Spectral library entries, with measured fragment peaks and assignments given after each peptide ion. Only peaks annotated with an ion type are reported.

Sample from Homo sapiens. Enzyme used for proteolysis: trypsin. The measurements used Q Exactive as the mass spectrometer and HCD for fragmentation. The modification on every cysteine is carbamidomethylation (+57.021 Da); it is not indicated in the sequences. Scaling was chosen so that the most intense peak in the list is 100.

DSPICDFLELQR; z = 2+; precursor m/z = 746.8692
120.082 64 F immonium
133.045 18 C(cam) immonium
175.122 30 y1
282.113 28 b3-H2O
300.124 19 b3
416.268 20 y3
545.309 22 y4
645.829 37 y10++
658.384 18 y5
805.456 23 y6
920.501 44 y7
1080.530 100 y8
1193.607 20 y9
Estimated confidence: 0.99

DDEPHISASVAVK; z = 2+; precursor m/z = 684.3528
102.056 15 E immonium
110.073 22 H immonium
129.104 100 y1-H2O
130.088 31 y1-NH3
147.115 66 y1
201.126 15 int IS
231.063 16 b2
235.122 27 int PH
246.185 20 y2
317.223 14 y3
456.277 24 y9++
504.802 63 y10++
560.319 16 y11-H2O++
594.220 25 b5
661.396 37 y7
675.833 17 p-NH3++
707.318 16 b6
774.480 27 y8
952.410 13 b9
1008.599 13 y10
1122.521 25 b11
Estimated confidence: 0.99

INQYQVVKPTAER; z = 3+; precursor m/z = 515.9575
136.077 61 Y immonium
175.121 61 y1
200.142 17 a2
228.136 34 b2
505.795 26 y9-NH3++
573.306 100 y5
595.836 31 y10++
650.862 18 y11-H2O++
651.355 31 y11-NH3++
659.866 17 y11++
701.404 40 y6
708.365 20 y12-NH3++
716.893 54 y12++
800.473 60 y7
899.530 34 y8
1027.611 22 y9
Estimated confidence: 0.99

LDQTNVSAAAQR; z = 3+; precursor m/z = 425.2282
101.072 22 Q immonium
115.088 16 int AA-CO
131.083 22 int SA-CO
143.084 10 int AA
159.079 17 int SA
175.121 50 y1
201.125 20 a2
229.122 13 b2
230.117 11 int QT
303.180 15 y2
357.182 20 b3
374.219 54 y3
440.222 11 b4-H2O
445.258 98 y4
516.297 100 y5
554.263 13 b5-H2O
572.278 32 b5
603.328 100 y6
671.343 20 b6
Estimated confidence: 0.99